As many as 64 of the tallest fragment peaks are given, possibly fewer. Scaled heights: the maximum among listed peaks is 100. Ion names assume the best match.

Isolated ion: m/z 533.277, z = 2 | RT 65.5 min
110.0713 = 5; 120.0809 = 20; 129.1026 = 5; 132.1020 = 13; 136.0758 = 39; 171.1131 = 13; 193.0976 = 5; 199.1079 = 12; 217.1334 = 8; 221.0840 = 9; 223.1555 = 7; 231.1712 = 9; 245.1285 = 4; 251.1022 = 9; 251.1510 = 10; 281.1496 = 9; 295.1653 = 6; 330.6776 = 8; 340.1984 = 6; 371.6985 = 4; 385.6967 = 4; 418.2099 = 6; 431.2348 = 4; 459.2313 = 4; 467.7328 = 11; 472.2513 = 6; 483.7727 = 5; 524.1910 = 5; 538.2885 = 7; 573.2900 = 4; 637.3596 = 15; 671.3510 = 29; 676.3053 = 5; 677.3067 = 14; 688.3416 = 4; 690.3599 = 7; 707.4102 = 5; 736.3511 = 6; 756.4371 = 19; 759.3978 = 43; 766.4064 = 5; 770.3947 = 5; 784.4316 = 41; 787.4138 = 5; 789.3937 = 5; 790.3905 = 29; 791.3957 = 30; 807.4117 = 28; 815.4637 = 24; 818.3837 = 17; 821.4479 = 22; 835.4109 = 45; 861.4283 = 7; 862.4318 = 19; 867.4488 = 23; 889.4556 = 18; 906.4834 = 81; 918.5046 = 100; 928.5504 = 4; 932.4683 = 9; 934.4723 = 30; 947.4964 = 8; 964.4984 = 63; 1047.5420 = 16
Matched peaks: [(132.1020, "y1 +L"), (295.1653, "y2 +Y"), (538.2885, "y4 +KD"), (637.3596, "y5 +V"), (766.4064, "y6 +E"), (867.4488, "y7 +T"), (964.4984, "y8 +P"), (199.1079, "b2 +TP"), (467.7328, "b8^2"), (171.1131, "a2"), (136.0758, "imm(Y)")]
Match: TPTEVKDYL
Estimated probability: 0.99
Other possibilities: none found
PTMs: none
Molecular formula: C48H76N10O17
Matched intensity: 20%
Backbone bonds with an ion: 7 of 8
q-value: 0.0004
Source protein: Proteasome subunit alpha type-2 (PSMA2, P25787)
Protein's organism: Homo sapiens
Precursor neutral mass: 1064.539 Da
Order taken from the database: K6-D7
Likely co-fragmented peptide: FPNKQGYVL (2+, m/z 533.29): y2 231.1712, b2 245.1285, y6 707.4102, y7 821.4479, b7 835.4109, y8 918.5046

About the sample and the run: Source species: Homo sapiens. Sample conditions: material: primary tumor tissue (rectum); clinical group: rectum adenocarcinoma; extract: HLA class I peptides (W6/32 immunoprecipitation). Take into account that no protease digestion was applied to these peptides. Measured on Orbitrap Ascend.